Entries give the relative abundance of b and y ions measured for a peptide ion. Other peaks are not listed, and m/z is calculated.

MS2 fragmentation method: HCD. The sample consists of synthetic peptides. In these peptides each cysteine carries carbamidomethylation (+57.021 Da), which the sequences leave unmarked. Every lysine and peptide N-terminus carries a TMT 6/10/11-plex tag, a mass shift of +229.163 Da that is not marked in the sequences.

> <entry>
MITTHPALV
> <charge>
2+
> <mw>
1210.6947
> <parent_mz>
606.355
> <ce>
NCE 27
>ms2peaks
231.170 8 y2; 302.207 1 y3; 361.211 2 b1; 399.260 54 y4; 407.228 29 b5^2; 455.755 11 b6^2
474.295 2 b2; 491.273 100 b7^2; 547.815 87 b8^2; 575.342 2 b3; 676.390 15 b4; 813.449 56 b5

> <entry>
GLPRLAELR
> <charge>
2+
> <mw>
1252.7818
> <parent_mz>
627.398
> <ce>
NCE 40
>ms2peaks
175.119 74 y1; 287.192 25 b1; 288.203 100 y2; 327.218 7 b4^2; 400.276 42 b2; 417.246 2 y3
419.279 2 b6^2; 427.764 6 y7^2; 483.800 18 b7^2; 484.306 8 y8^2; 488.283 6 y4; 540.342 7 b8^2
601.367 9 y5; 653.430 6 b4; 766.514 2 b5; 854.521 4 y7; 966.593 44 b7; 967.605 18 y8

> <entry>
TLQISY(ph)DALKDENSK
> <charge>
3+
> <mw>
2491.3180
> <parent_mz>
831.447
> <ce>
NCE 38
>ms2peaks
331.218 82 b1; 376.276 45 y1; 444.302 59 b2; 463.308 27 y2; 572.361 88 b3; 577.351 26 y3
589.843 33 y6^2; 646.385 16 y7^2; 681.903 100 y8^2; 685.445 37 b4; 706.393 51 y4; 739.417 8 y9^2
772.477 14 b5; 821.420 41 y5; 836.460 13 b10^2; 860.932 5 y10^2; 893.973 17 b11^2; 904.448 18 y11^2
958.495 5 b12^2; 960.990 11 y12^2; 1015.506 7 b6; 1059.032 2 b14^2; 1081.561 7 y14^2; 1130.533 29 b7
1178.678 7 y6; 1201.570 6 b8; 1291.762 2 y7; 1314.654 4 b9; 1362.799 4 y8; 1477.826 2 y9

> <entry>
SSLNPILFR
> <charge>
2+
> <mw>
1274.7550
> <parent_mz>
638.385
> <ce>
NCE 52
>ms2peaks
175.119 47 y1; 317.202 20 b1; 322.187 8 y2; 404.234 56 b2; 435.271 5 y3; 517.318 51 b3
548.355 1 y4; 631.361 100 b4; 645.408 8 y5; 728.414 6 b5; 759.451 2 y6

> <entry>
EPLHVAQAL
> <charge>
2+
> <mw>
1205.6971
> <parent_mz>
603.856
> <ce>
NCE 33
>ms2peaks
132.102 4 y1; 203.139 2 y2; 331.198 5 y3; 353.708 100 b4^2; 359.213 8 b1; 402.235 3 y4
403.242 52 b5^2; 438.761 57 b6^2; 456.266 1 b2; 501.303 1 y5; 502.790 78 b7^2; 538.309 43 b8^2
569.350 26 b3; 638.362 2 y6; 706.409 26 b4; 805.477 15 b5; 848.499 2 y8; 876.514 11 b6

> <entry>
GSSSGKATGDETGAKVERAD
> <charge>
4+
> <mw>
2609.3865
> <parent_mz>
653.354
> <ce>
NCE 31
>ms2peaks
588.333 2 y9^2; 652.854 10 y10^2; 653.854 100 b10^2; 674.707 1 b15^3; 718.375 1 b11^2; 750.744 1 b17^3

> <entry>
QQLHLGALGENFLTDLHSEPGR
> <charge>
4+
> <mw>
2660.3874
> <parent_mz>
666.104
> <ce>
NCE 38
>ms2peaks
120.081 54 Imm-F; 175.119 18 y1; 329.193 82 y3; 341.667 23 y6^2; 358.229 13 b1; 368.719 98 b4^2
398.209 20 y7^2; 425.261 14 b5^2; 453.772 65 b6^2; 458.236 14 y4; 486.287 52 b2; 489.290 82 b7^2
506.246 6 y9^2; 545.268 76 y5; 545.832 34 b8^2; 574.343 24 b9^2; 599.371 100 b3; 638.864 46 b10^2
682.327 49 y6; 695.886 74 b11^2; 736.430 30 b4; 769.420 36 b12^2; 786.376 8 y14^2; 795.411 32 y7
849.514 10 b5; 910.438 24 y8; 933.999 10 b15^2; 977.573 6 b7; 1011.485 43 y9; 1124.569 18 y10